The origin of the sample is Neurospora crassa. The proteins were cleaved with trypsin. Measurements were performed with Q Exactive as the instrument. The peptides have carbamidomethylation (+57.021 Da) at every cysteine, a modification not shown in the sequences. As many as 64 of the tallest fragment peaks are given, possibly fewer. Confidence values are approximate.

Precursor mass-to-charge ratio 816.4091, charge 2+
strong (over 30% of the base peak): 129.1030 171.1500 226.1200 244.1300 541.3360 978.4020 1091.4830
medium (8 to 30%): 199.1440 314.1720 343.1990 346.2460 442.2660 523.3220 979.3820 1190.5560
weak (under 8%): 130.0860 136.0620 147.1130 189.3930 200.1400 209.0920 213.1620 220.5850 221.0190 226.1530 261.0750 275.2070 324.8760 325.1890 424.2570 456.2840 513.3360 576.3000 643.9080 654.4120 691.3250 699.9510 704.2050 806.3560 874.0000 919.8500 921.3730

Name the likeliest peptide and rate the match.
VVDKVIGDDDDDAKK
Certainty: 99%

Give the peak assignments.
y1-H2O (129.10); y1-NH3 (130.09); y1 (147.11); a2 (171.15); b2 (199.14); AK internal (200.14); VI internal (213.16); DK internal (244.13); y2 (275.21); b3 (314.17); VDK internal (343.20); y3 (346.25); b4-H2O (424.26); b4 (442.27); DKVI internal (456.28); a5 (513.34); b5-H2O (523.32); b5 (541.34); y5 (576.30); b6 (654.41); y6 (691.33); y7 (806.36); y8 (921.37); y9 (978.40); y10 (1091.48); y11 (1190.56)